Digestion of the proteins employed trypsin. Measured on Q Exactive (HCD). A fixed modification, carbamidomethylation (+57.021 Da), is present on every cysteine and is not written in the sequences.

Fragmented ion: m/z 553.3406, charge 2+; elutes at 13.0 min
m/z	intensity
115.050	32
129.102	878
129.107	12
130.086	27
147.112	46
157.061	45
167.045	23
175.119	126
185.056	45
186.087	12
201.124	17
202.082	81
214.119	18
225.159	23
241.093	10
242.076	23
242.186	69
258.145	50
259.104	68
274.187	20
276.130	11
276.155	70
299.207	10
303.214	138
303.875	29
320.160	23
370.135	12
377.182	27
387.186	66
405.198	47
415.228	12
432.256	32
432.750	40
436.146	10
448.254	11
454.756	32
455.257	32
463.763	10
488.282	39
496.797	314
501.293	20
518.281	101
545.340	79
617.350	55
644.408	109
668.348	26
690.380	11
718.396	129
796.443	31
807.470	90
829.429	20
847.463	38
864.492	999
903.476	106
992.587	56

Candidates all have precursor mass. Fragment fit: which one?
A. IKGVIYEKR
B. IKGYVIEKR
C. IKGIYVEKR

Answer: B, IKGYVIEKR. Ion matches (b and y): 10 for A, 12 for B and 10 for C.

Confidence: 99%
What each peak is: y1 175.119, b2-NH3 225.159, b2 242.186, internal EK 258.145, b3 299.207, y2 303.214, internal GYV 320.160, y3-NH3 415.228, y3 432.256, y7 2+ 432.750, internal KGYV 448.254, y8-NH3 2+ 488.282, y8 2+ 496.797, y4 545.340, y5 644.408, y6 807.470, y7-NH3 847.463, y7 864.492, y8 992.587